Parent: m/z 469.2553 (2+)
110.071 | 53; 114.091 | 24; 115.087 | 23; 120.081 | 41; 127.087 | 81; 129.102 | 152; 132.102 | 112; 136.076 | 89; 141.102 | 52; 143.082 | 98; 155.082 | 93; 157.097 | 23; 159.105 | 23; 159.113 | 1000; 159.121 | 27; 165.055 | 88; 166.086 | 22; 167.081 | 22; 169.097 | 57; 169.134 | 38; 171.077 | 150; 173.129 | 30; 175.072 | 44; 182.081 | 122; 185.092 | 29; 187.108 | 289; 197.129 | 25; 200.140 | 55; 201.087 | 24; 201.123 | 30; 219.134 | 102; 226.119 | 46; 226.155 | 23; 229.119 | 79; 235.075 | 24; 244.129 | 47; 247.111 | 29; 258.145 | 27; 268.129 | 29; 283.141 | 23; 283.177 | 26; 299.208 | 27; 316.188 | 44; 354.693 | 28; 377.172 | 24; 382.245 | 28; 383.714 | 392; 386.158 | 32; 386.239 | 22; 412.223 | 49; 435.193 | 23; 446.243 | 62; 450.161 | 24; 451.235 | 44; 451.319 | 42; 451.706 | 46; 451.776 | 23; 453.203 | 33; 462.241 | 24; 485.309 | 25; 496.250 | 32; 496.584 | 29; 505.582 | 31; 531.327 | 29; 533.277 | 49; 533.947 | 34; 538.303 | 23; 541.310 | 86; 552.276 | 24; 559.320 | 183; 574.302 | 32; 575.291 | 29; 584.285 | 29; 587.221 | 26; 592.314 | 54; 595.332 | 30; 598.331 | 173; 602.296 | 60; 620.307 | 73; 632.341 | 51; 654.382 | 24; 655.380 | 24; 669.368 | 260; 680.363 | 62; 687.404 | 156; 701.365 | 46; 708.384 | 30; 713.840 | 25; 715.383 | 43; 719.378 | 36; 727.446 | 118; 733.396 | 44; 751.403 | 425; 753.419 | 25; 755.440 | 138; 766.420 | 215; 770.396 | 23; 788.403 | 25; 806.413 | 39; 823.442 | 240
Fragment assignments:
  132.10 y1 +L
  219.13 y2 +S
  453.20 y4 +M(ox)S
  552.28 y5 +V
  680.36 y6 +K
  751.40 y7 +A
  187.11 b2 +SV
  258.15 b3 +A
  386.24 b4 +K
  485.31 b5 +V
  632.34 b6 +M(ox)
  719.38 b7 +S
  806.41 b8 +S
  114.09 y1-H2O
  201.12 y2-H2O
  435.19 y4-H2O
  687.40 y7-CH4SO
  733.40 y7-H2O
  169.10 b2-H2O
  655.38 b7-CH4SO
  701.37 b7-H2O
  788.40 b8-H2O
  159.11 a2
  299.21 int(VAK)
  446.24 int(AKVM(ox))
  462.24 int(KVM(ox)S)
Proposed sequence: SVAKVM(ox)SSL, probability 99%
Modified residues: oxidation on M6
Calculated mass: 936.4950 Da
Share of listed intensity explained: 37%
Backbone bonds with an ion: 7 of 8
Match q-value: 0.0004
Protein match: Zinc finger ZZ-type and EF-hand domain-containing protein 1 (ZZEF1, O43149)
Protein positions: 485-493
Taxon: Homo sapiens
Measured neutral mass: 936.496 Da

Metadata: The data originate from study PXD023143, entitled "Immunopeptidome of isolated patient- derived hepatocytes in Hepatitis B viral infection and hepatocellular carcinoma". The biological source of the sample is Homo sapiens. Sample conditions: extract: HLA-I bound peptides (immunoprecipitation). The peptides went into the measurement without being digested by a protease. Mass spectrometer Orbitrap Fusion Lumos, fragmentation HCD.